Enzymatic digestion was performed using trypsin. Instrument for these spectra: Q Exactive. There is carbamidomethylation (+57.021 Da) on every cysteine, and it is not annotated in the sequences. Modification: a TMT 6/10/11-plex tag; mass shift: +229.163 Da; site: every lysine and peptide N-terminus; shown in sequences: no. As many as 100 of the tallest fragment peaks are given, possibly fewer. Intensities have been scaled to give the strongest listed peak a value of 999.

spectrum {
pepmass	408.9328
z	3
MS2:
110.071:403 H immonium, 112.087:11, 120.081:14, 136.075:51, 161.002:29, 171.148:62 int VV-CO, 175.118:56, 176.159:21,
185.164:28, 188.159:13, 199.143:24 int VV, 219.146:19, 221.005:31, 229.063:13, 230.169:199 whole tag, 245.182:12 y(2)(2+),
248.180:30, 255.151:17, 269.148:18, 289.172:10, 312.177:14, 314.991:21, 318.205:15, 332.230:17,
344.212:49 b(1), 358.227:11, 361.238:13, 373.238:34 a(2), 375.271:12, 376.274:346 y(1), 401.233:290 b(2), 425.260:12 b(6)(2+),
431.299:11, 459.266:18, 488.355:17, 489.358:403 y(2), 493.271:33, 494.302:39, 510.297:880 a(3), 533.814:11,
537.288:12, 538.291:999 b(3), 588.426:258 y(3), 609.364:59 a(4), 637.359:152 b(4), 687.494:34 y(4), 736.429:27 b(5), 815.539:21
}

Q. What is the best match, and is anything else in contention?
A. NGHVVIK [firm]

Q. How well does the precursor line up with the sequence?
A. Computed m/z 408.9325, giving +0.8 ppm error.

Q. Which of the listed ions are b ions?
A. b1, b2, b3, b4, b5 and b6.